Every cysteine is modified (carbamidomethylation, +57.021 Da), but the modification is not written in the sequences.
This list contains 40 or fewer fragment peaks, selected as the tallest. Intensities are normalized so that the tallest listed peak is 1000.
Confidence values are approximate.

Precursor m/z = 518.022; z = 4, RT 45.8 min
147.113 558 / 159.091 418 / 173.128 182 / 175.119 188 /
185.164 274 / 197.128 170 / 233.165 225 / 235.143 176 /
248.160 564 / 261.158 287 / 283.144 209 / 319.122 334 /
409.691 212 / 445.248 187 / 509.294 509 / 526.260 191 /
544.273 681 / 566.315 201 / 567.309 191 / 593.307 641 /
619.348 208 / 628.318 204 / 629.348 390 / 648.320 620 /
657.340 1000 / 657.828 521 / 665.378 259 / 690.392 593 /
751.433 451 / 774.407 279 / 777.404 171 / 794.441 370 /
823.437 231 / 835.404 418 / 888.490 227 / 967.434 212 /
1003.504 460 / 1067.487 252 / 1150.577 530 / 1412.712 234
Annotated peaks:
y1 147.113
y2 248.160
b5-H2O 526.260
b5 544.273
y11-H2O 2+ 648.320
y7 751.433
y8 888.490
y10 1150.577
y12 1412.712
Call: ATKDQIVYFDHGAYLVTK (prob. 0.99)
Explained intensity: 29% | Bonds covered: 7 of 17 | Protein: Rhamnogalacturonase A/B/Epimerase-like pectate lyase domain-containing protein (SMACR_09511, A0A8S8ZC93) | Protein positions: 609-626 | Taxon: Sordaria macrospora | Order not fixed by the main ion series: A1-Q5, V7-Y8, F9-D10, G12-V16

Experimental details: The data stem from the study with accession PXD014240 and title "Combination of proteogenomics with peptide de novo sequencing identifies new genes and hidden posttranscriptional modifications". Origin (species): Sordaria macrospora. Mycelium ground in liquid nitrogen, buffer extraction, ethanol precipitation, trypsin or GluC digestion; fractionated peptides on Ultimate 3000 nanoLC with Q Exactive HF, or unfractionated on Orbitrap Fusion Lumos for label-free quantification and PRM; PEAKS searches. The sample: strain: R19027 (wild type); genotype: wild type; genome: PRJNA391581; material: mycelium; time: 7 days; medium: BMM liquid medium; method: trypsin digestion, pH 8. Digestion of the proteins employed trypsin.